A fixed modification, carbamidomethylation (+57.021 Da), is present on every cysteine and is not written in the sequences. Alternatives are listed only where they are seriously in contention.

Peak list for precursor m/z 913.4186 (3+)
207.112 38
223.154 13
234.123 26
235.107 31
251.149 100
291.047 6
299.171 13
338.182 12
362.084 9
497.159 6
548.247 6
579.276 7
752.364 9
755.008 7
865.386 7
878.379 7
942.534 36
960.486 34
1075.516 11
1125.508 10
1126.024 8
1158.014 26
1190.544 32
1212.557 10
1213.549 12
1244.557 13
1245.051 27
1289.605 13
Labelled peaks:
960.486,y9
1075.516,y10 +D
1190.544,y11 +D
1289.605,y12 +V
1244.557,y23++
251.149,b2 +LH
338.182,b3 +S
1212.557,y23-CH4SO++
223.154,a2
1245.051,y23++ iso1
Interpretation: LHSSPQM(+15.99)AAQHNMVDDGSGGVEIWR
Assignment confidence: about even
Runners-up: LHSSPQMAAQHNM(+15.99)VDDGSGGVEIWR [about even]
Protein: Scinderin (Scin, Q60604)
Organism: Mus musculus
Observed mass: 2737.234 Da

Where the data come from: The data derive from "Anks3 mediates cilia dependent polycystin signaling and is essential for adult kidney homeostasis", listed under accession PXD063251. The specimen is from Mus musculus. Recorded for this sample: strain: Pkd1 flox/flox; Pax8rtTA; TetOCre; material: primary kidney cell culture; extract: anti-Anks3 immunoprecipitate, 75 kDa gel band. Proteolysis was carried out with trypsin. Instrument | Q Exactive Plus.